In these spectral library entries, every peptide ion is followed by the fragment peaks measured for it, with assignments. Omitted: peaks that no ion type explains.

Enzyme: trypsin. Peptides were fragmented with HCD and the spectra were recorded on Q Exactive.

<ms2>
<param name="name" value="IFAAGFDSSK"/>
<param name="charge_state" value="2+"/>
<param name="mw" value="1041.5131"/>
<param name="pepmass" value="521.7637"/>
<peaks>
<p mz="120.081" intensity="100" annotation="immonium F"/>
<p mz="129.103" intensity="52" annotation="y(1)-H2O"/>
<p mz="130.087" intensity="23" annotation="y(1)-NH3"/>
<p mz="147.113" intensity="61" annotation="y(1)"/>
<p mz="233.165" intensity="91" annotation="a(2)"/>
<p mz="261.160" intensity="38" annotation="b(2)"/>
<p mz="321.178" intensity="14" annotation="y(3)"/>
<p mz="332.199" intensity="12" annotation="b(3)"/>
<p mz="436.202" intensity="14" annotation="y(4)"/>
<p mz="583.277" intensity="7" annotation="y(5)"/>
<p mz="640.295" intensity="35" annotation="y(6)"/>
<p mz="711.332" intensity="47" annotation="y(7)"/>
<p mz="782.369" intensity="98" annotation="y(8)"/>
<p mz="929.441" intensity="33" annotation="y(9)"/>
</peaks>
</ms2>
Estimated probability: 0.99

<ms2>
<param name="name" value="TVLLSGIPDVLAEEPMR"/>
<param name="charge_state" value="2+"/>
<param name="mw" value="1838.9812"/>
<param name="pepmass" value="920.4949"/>
<peaks>
<p mz="157.134" intensity="20" annotation="LA-CO internal"/>
<p mz="173.129" intensity="14" annotation="a(2)"/>
<p mz="175.119" intensity="6" annotation="y(1)"/>
<p mz="185.129" intensity="13" annotation="LA internal"/>
<p mz="201.124" intensity="35" annotation="b(2)"/>
<p mz="215.103" intensity="6" annotation="DV internal"/>
<p mz="258.145" intensity="5" annotation="LSG internal"/>
<p mz="314.208" intensity="26" annotation="b(3)"/>
<p mz="403.212" intensity="11" annotation="y(3)"/>
<p mz="532.256" intensity="8" annotation="y(4)"/>
<p mz="553.337" intensity="14" annotation="b(6)-H2O"/>
<p mz="571.352" intensity="10" annotation="b(6)"/>
<p mz="732.342" intensity="5" annotation="y(6)"/>
<p mz="845.421" intensity="7" annotation="y(7)"/>
<p mz="944.484" intensity="12" annotation="y(8)"/>
<p mz="1156.570" intensity="100" annotation="y(10)"/>
<p mz="1326.679" intensity="17" annotation="y(12)"/>
<p mz="1413.710" intensity="23" annotation="y(13)"/>
<p mz="1526.798" intensity="7" annotation="y(14)"/>
</peaks>
</ms2>
Estimated probability: 0.99

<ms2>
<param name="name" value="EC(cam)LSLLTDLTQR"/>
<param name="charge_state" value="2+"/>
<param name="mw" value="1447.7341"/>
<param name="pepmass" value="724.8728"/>
<peaks>
<p mz="101.072" intensity="30" annotation="immonium Q"/>
<p mz="102.056" intensity="29" annotation="a(1)"/>
<p mz="175.119" intensity="81" annotation="y(1)"/>
<p mz="272.071" intensity="47" annotation="b(2)-H2O"/>
<p mz="290.081" intensity="51" annotation="b(2)"/>
<p mz="472.189" intensity="27" annotation="b(4)-H2O"/>
<p mz="517.309" intensity="22" annotation="y(4)"/>
<p mz="632.334" intensity="31" annotation="y(5)"/>
<p mz="733.384" intensity="98" annotation="y(6)"/>
<p mz="846.471" intensity="100" annotation="y(7)"/>
<p mz="959.558" intensity="54" annotation="y(8)"/>
<p mz="1046.586" intensity="88" annotation="y(9)"/>
<p mz="1159.673" intensity="48" annotation="y(10)"/>
</peaks>
</ms2>
Estimated probability: 0.99

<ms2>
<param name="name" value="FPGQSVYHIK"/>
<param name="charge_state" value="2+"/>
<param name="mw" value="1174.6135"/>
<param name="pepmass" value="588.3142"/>
<peaks>
<p mz="101.072" intensity="14" annotation="immonium Q"/>
<p mz="110.072" intensity="46" annotation="immonium H"/>
<p mz="120.081" intensity="58" annotation="immonium F"/>
<p mz="127.086" intensity="5" annotation="PG-CO internal"/>
<p mz="129.103" intensity="57" annotation="y(1)-H2O"/>
<p mz="130.087" intensity="31" annotation="y(1)-NH3"/>
<p mz="136.076" intensity="19" annotation="immonium Y"/>
<p mz="147.113" intensity="57" annotation="y(1)"/>
<p mz="155.082" intensity="13" annotation="PG internal"/>
<p mz="187.108" intensity="5" annotation="SV internal"/>
<p mz="217.134" intensity="24" annotation="a(2)"/>
<p mz="245.130" intensity="15" annotation="b(2)"/>
<p mz="251.151" intensity="7" annotation="HI internal"/>
<p mz="260.196" intensity="31" annotation="y(2)"/>
<p mz="283.141" intensity="21" annotation="PGQ internal"/>
<p mz="397.256" intensity="18" annotation="y(3)"/>
<p mz="429.236" intensity="5" annotation="y(7)-NH3(2+)"/>
<p mz="458.725" intensity="21" annotation="b(8)(2+)"/>
<p mz="505.772" intensity="5" annotation="y(9)-H2O(2+)"/>
<p mz="506.270" intensity="21" annotation="y(9)-NH3(2+)"/>
<p mz="514.780" intensity="100" annotation="y(9)(2+)"/>
<p mz="560.321" intensity="18" annotation="y(4)"/>
<p mz="746.422" intensity="35" annotation="y(6)"/>
<p mz="857.453" intensity="7" annotation="y(7)-NH3"/>
<p mz="874.474" intensity="14" annotation="y(7)"/>
<p mz="916.444" intensity="23" annotation="b(8)"/>
<p mz="931.503" intensity="68" annotation="y(8)"/>
<p mz="1028.551" intensity="15" annotation="y(9)"/>
</peaks>
</ms2>
Estimated probability: 0.99

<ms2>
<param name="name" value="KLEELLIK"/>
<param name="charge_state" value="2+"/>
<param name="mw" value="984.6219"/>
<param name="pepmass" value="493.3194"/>
<peaks>
<p mz="101.108" intensity="6" annotation="a(1)"/>
<p mz="129.103" intensity="100" annotation="y(1)-H2O"/>
<p mz="130.087" intensity="35" annotation="y(1)-NH3"/>
<p mz="147.113" intensity="57" annotation="y(1)"/>
<p mz="242.187" intensity="8" annotation="b(2)"/>
<p mz="260.197" intensity="21" annotation="y(2)"/>
<p mz="372.177" intensity="16" annotation="LEE internal"/>
<p mz="373.281" intensity="7" annotation="y(3)"/>
<p mz="484.807" intensity="25" annotation="precursor-NH3(2+)"/>
<p mz="485.259" intensity="13" annotation="LEEL internal"/>
<p mz="613.356" intensity="13" annotation="b(5)"/>
<p mz="615.406" intensity="6" annotation="y(5)"/>
<p mz="744.451" intensity="36" annotation="y(6)"/>
<p mz="839.529" intensity="9" annotation="b(7)"/>
<p mz="857.535" intensity="41" annotation="y(7)"/>
</peaks>
</ms2>
Estimated probability: 0.95